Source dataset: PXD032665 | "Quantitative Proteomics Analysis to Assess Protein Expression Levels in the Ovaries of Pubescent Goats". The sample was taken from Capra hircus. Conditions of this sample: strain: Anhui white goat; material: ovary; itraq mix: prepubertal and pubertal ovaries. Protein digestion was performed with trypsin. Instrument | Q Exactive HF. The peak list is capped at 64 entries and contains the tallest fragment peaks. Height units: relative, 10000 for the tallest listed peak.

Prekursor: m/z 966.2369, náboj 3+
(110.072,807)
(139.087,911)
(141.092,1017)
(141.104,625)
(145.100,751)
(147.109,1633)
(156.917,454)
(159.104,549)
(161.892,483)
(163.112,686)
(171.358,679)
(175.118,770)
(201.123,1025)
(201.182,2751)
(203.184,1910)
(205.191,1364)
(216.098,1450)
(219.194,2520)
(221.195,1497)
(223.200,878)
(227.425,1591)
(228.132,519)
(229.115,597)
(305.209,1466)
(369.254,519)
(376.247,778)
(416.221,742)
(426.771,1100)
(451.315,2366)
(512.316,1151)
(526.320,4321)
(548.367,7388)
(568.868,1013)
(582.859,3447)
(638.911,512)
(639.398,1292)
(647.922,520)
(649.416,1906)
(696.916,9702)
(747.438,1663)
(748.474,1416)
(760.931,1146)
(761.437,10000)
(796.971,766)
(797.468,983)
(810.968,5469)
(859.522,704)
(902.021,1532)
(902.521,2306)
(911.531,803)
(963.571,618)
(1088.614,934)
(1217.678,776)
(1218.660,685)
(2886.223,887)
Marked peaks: y1 +K[+304.2054] = 451.315, y2 +P = 548.367, y3 +T = 649.416, y4 +V = 748.474, y6 +SQ = 963.571, b1 +[+304.2054]-A = 376.247, b4^2+ +K[+304.2054]NE = 526.320, b5^2+ +I = 582.859, b6^2+ +L = 639.398, b7^2+ +D = 696.916, b8^2+ +E = 761.437, b9^2+ +V = 810.968, y5-NH3 = 859.522, b11-H2O^2+ = 902.021, b11-NH3^2+ = 902.521, int(IS) = 201.123, int(SQ) = 216.098, int(QV) = 228.132, int(LD) = 229.115, tag ion = 305.209
Candidates, best first:
* [+304.2054]-AK[+304.2054]NEILDEVISLSQVTPK[+304.2054], confident
Chemical formula: C108[13C]21H222N31[15N]3O39
Precursor mass error: -5.5 ppm
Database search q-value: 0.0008
Observed mass: 2895.689 Da
Stretches of unproven order: K2-E4, I10-L12, S13-Q14